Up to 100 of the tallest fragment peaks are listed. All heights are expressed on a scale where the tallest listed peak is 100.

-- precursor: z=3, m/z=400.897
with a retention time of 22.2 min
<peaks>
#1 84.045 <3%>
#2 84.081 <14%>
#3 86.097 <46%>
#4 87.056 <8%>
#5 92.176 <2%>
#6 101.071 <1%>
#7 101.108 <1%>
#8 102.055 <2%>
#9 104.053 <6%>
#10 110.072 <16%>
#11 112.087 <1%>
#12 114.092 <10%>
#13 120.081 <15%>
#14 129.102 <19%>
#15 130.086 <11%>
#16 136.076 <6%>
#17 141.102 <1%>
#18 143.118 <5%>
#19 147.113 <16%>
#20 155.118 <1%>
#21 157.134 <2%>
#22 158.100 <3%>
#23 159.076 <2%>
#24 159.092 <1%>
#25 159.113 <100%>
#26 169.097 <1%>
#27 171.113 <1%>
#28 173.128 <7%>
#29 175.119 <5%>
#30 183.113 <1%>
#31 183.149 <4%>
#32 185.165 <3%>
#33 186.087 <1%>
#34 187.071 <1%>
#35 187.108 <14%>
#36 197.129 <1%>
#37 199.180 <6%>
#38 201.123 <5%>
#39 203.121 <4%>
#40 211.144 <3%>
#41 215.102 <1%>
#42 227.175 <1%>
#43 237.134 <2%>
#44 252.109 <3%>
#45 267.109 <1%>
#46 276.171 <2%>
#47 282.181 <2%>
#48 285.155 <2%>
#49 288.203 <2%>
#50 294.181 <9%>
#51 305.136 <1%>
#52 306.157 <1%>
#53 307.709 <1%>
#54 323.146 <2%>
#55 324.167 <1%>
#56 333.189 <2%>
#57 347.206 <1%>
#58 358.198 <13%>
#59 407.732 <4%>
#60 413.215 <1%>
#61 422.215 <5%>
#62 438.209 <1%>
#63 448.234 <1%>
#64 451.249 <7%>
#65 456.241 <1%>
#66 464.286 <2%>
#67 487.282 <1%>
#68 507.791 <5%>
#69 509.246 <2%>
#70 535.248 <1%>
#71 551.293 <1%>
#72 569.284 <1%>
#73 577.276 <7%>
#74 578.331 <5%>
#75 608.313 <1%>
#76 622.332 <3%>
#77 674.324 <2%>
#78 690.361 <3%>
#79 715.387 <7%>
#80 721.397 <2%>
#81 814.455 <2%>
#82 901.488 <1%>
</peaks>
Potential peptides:
- SVLSVHNAVFK - confident
Mods: none
Chemical formula: C55H89N15O15
Calculated monoisotopic mass: 1199.6663 Da
Bonds covered: 9 of 10
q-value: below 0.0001
Species: Aliivibrio salmonicida
Precursor neutral mass: 1199.669 Da
Order not shown by the fragments: S1-V2
Assigned peaks:
- y1 +K, 147.113
- y2 +F, 294.181
- y3(2+) +V, 197.129
- y4 +A, 464.286
- y5 +N, 578.331
- y6 +H, 715.387
- y6(2+), 358.198
- y7 +V, 814.455
- y7(2+), 407.732
- y8 +S, 901.488
- y8(2+), 451.249
- y9(2+) +L, 507.791
- b2 +SV, 187.108
- y1-H2O, 129.102
- y1-NH3, 130.086
- y2-H2O, 276.171
- b2-H2O, 169.097
- b3-H2O, 282.181
- a2, 159.113
- int AV-CO, 143.118
- int AV, 171.113
- int LS-CO, 173.128
- int LS-H2O, 183.113
- int NA, 186.087
- int LS, 201.123
- int VH, 237.134
- int HN, 252.109
- int NAV, 285.155
- int SVH-H2O, 306.157
- int HNA, 323.146
- int SVH, 324.167
- int VHNA, 422.215
- int SVHN, 438.209
- imm. K-NH3, 84.081
- imm. L/I, 86.097
- imm. N, 87.056
- imm. K, 101.108
- imm. H, 110.072
- imm. F, 120.081

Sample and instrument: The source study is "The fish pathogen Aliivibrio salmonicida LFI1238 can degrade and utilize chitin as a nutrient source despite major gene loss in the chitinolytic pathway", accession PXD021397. Taxonomy: Aliivibrio salmonicida LFI1238. Sample conditions: strain: LFI1238; medium: minimal medium with 1% beta-chitin as sole carbon source; time: mid-exponential phase. Peptides were produced with trypsin as the protease. Tandem mass spectra were obtained on Q Exactive by means of HCD fragmentation.